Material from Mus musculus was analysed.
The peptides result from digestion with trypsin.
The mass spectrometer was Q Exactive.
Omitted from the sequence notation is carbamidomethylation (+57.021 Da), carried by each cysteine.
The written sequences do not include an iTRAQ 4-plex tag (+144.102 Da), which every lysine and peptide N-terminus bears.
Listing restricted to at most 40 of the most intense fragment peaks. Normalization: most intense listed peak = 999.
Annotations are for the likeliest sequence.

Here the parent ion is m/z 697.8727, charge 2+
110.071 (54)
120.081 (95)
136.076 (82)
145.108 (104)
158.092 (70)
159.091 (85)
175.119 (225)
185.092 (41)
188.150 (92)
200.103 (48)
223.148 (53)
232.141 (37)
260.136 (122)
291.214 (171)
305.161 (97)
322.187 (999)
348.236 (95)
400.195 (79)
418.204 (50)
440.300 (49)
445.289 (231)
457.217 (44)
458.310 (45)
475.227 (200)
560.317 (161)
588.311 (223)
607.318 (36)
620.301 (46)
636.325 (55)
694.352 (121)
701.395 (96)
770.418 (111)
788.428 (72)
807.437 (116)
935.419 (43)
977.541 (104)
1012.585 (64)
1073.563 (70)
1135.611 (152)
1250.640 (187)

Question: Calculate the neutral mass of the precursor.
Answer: By the relation M = (m/z − 1.00728) × 2, M is 1393.731 Da.

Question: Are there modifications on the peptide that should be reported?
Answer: No reportable modification.

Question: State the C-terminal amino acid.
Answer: K, that is, lysine.

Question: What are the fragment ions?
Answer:
y1: 291.214
y3: 445.289
y4: 560.317
y6: 788.428
y9: 1135.611
b1: 260.136
b4: 607.318
y6-H2O: 770.418
a1: 232.141
imm F: 120.081
intact tag: 145.108

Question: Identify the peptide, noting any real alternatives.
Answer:
- DSLFDLDGPK	85%

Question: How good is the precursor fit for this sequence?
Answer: The expected m/z is 697.8739, making the error -1.7 ppm.